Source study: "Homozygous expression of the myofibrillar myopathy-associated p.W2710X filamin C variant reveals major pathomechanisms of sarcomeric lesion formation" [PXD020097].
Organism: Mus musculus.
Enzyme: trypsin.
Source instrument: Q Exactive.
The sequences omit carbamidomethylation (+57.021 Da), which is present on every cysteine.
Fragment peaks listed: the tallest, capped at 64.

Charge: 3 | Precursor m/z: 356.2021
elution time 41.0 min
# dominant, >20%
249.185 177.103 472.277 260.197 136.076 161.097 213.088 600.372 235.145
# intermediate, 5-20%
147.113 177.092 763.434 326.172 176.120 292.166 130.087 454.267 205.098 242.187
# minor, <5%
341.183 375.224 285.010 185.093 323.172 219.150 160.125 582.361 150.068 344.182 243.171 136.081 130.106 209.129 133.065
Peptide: GFVYKPDLK (confidence 99%)
PTMs: none | Elemental formula: C52H79N11O13 | Monoisotopic mass: 1065.5859 Da | Mass error: -1.3 ppm | Bond coverage: 7 of 8 | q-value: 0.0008 | From protein: Fibrillin-1 (Fbn1, Q61554) | Protein positions: 797-805 | Protein's organism: Mus musculus | Order taken from the database: G1-F2
Labelled peaks: 177.103 is a2, 472.277 is y4, 260.197 is y2, 136.076 is immonium Y, 213.088 is internal PD, 600.372 is y5, 147.113 is y1, 763.434 is y6, 326.172 is internal PDL, 292.166 is internal YK, 130.087 is y1-NH3, 454.267 is y4-H2O, 205.098 is b2, 242.187 is y2-H2O, 341.183 is internal KPD, 375.224 is y3, 185.093 is internal PD-CO, 582.361 is y5-H2O, 243.171 is y2-NH3